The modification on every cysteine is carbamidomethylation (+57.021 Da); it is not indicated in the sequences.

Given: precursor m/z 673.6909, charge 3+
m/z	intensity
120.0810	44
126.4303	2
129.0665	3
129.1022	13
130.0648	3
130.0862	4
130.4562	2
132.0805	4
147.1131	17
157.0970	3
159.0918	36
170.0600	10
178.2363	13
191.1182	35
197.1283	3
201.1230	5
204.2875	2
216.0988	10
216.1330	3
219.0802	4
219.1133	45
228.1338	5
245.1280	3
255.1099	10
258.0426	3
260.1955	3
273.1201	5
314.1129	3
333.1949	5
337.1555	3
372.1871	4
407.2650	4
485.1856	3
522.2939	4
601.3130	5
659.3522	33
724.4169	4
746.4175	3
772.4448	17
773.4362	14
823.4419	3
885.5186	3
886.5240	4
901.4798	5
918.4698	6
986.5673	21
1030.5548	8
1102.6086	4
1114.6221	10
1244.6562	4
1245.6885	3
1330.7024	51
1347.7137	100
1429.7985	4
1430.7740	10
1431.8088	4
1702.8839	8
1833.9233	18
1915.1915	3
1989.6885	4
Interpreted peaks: {"y11": 1330.70, "b2": 219.11, "F immonium": 120.08, "a2": 191.12, "y5": 659.35, "y8": 986.57, "y6": 772.44, "y1": 147.11, "y1-H2O": 129.10, "int(SQ)": 216.10, "y9": 1114.62, "int(GSQ-H2O)": 255.11, "int(GSQ)": 273.12, "int(QV)": 228.13, "y3": 407.27, "int(VGSQ)": 372.19, "y4": 522.29, "y1-NH3": 130.09, "y7 13C": 886.52, "y7": 885.52, "int(VG)": 157.10, "y2": 260.20}
First choice: FAVGSQVSEQTIIHDFLK 0.99
Modifications: none; Molecular formula: C92H143N23O28; Mass error: +1.8 ppm; Explained intensity: 52%; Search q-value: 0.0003; Precursor neutral mass: 2018.051 Da; Order not fixed by the main ion series: F1-A2, V3-V7, S8-E9

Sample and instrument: Species listed for the study: Spodoptera frugiperda and Trichoplusia ni. The peptides come from proteins digested with trypsin. Peaks come from MaxQuant's processed lists, in which most multiply charged fragments are given as 1+.